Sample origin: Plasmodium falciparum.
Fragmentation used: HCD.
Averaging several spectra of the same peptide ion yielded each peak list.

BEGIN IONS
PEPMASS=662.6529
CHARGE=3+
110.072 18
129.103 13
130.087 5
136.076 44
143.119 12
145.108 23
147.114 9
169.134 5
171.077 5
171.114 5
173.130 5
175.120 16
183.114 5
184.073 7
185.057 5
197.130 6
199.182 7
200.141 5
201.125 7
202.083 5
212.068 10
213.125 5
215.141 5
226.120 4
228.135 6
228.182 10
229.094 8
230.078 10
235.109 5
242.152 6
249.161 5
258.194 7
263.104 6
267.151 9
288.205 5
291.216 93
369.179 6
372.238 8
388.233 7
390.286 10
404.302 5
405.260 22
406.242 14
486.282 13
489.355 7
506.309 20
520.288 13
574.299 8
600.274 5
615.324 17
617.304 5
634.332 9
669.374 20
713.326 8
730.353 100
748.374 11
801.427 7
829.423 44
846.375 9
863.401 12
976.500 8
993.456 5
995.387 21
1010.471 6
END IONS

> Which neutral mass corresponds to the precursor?
It comes to 1984.937 Da, via (m/z − 1.00728) × 3.

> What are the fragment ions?
* 291.216 = y1
* 406.242 = y2
* 520.288 = y3
* 634.332 = y4
* 748.374 = y5
* 863.401 = y6
* 1010.471 = y7
* 258.194 = b1
* 372.238 = b2
* 486.282 = b3
* 615.324 = b4
* 730.353 = b5
* 829.423 = b6
* 976.500 = b7
* 388.233 = y2-H2O
* 617.304 = y4-NH3
* 846.375 = y6-NH3
* 713.326 = b5-NH3
* 801.427 = a6
* 202.083 = int(DN-CO)
* 229.094 = int(NN)
* 230.078 = int(DN)
* 235.109 = int(FD-CO)
* 263.104 = int(FD)
* 145.108 = tag ion

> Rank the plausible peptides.
* (+144.10)-INNEDVFFDNNNDK(+144.10) (0.99)

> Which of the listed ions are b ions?
b1, b2, b3, b4, b5, b6 and b7.